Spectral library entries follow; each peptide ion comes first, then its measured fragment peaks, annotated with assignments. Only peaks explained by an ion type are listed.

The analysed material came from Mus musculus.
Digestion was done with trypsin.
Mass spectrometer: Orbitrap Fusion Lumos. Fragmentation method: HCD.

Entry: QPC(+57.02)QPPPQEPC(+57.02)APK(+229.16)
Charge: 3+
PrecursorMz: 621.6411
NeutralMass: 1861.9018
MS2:
(473.328, 100%) "y2"
(801.449, 38%) "y5"
(376.276, 28%) "y1"
(544.366, 28%) "y3"
(514.208, 23%) "b4"
(704.396, 20%) "y4"
(230.170, 18%) "intact tag"
(258.090, 17%) "int(PC(+57.02))"
(496.197, 16%) "b4-H2O"
(549.267, 16%) "int(PPPQE)"
(369.123, 12%) "b3-NH3"
(420.224, 11%) "int(QPPP)"
(386.149, 11%) "b3"
(230.095, 10%) "int(PC(+57.02)-CO)"
(401.228, 10%) "y5++"
(289.096, 8%) "int(C(+57.02)Q)"
(497.181, 8%) "b4-NH3"
(611.261, 8%) "b5"
(323.171, 8%) "int(QPP)"
(355.161, 7%) "int(PQE)"
(452.214, 7%) "int(PPQE)"
(329.128, 7%) "int(PC(+57.02)A)"
(209.092, 6%) "b2-NH3"
(226.118, 6%) "b2"
(1044.456, 5%) "b9-H2O"
(594.234, 5%) "b5-NH3"
(912.481, 5%) "y6-H2O"
(708.313, 5%) "b6"
(237.167, 5%) "y2++"
(133.043, 4%) "Imm-C(cam)"
(915.415, 4%) "b8-H2O"
(208.108, 4%) "b2-H2O"
(1062.466, 4%) "b9"
(526.353, 3%) "y3-H2O"
(198.123, 3%) "a2"
(204.080, 3%) "int(C(+57.02)A-CO)"
(232.074, 2%) "int(C(+57.02)A)"
(930.495, 2%) "y6"
(626.834, 2%) "y9++"
(1034.468, 2%) "a9"
(258.107, 2%) "int(QE)"
(933.421, 2%) "b8"
Reliability: secure, 99%